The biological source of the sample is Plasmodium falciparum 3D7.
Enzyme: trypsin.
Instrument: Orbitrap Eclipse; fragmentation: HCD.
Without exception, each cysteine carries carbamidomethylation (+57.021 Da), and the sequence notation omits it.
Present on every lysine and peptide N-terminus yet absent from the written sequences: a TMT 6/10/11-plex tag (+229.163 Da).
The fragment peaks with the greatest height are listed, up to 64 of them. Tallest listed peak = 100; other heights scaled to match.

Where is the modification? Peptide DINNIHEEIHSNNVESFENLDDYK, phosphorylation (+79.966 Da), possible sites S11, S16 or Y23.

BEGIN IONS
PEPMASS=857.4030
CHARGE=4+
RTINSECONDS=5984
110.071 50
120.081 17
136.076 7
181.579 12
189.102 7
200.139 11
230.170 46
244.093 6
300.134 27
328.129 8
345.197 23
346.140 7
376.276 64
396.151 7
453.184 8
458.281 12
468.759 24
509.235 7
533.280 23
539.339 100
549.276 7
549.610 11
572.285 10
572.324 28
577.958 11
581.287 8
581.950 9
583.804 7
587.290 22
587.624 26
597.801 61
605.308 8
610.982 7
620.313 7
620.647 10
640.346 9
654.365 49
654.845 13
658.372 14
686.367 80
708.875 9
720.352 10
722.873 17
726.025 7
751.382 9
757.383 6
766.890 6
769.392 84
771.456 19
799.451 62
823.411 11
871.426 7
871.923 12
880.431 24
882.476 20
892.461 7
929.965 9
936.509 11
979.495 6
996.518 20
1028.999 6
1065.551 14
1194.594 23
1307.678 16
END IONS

b13+++ at 587.290, b12++ at 823.411 and b13++ at 880.431 will fit S16 but will not fit S11. The assignment to S16 agrees with y2 at 539.339, y3 at 654.365 and y4 at 769.392, while the assignment to Y23 does not. Modified at S16: DINNIHEEIHSNNVES[+79.9663]FENLDDYK.

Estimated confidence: strong
Other candidates: DINNIHEEIHS[+79.9663]NNVESFENLDDYK (very weak)
Ion assignments (best match):
- 539.339: y2
- 769.392: y4
- 686.367: b4
- 376.276: y1
- 799.451: b5
- 597.801: b8++
- 110.071: imm H
- 654.365: y3
- 230.170: cleaved tag
- 572.324: b3
- 587.624: b13+++ 13C
- 468.759: b6++
- 880.431: b13++
- 345.197: b1
- 533.280: b7++
- 1194.594: b8
- 587.290: b13+++
- 882.476: y5
- 996.518: y6
- 771.456: a5
- 722.873: b10++
- 120.081: imm F
- 1307.678: b9
- 1065.551: b7
- 658.372: a4
- 871.923: b13-NH3++
- 458.281: b2
- 936.509: b6
- 823.411: b12++
- 549.610: b12+++ 13C
- 620.647: b14+++ 13C
- 751.382: y4-H2O
- 929.965: b14++
- 453.184: int HSNN
- 871.426: b13-H2O++
- 549.276: b12+++
- 136.076: imm Y
- 620.313: b14+++
- 396.151: int HEE
- 509.235: int IHEE
- 1028.999: b16-H3PO4++
- 757.383: b11-H2O++
- 979.495: y6-NH3
- 244.093: int EN